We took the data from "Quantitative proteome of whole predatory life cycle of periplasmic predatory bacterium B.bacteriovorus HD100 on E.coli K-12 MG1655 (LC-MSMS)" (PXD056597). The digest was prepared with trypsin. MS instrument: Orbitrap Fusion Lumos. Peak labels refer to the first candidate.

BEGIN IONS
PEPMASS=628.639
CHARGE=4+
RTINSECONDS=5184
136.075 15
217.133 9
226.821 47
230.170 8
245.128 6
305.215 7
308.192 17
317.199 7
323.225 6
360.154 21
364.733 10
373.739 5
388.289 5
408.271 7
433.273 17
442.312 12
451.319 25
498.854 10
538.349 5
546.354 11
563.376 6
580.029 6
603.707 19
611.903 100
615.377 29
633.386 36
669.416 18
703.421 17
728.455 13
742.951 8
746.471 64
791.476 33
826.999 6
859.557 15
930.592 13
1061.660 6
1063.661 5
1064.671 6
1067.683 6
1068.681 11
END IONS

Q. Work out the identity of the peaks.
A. 217.133 internal-PF-CO; 245.128 internal-PF; 305.215 cleaved tag; 360.154 internal-PFD; 408.271 y5(3+); 433.273 b1; 442.312 y2(2+); 451.319 y1; 498.854 y3(2+); 546.354 b2; 563.376 y4(2+); 611.903 y5(2+); 615.377 b3-H2O; 633.386 b3; 669.416 y6(2+); 728.455 b4-H2O; 742.951 y7(2+); 746.471 b4; 791.476 y8(2+); 826.999 y9(2+); 859.557 b5; 930.592 b6

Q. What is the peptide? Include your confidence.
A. (tmtpro)-QLSLLAPFDPELK(tmtpro)K(tmtpro) 99%

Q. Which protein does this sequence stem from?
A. ADP-heptose:LPS heptosyltransferase II (rfaF, Q6MMW9), residues 130 to 143.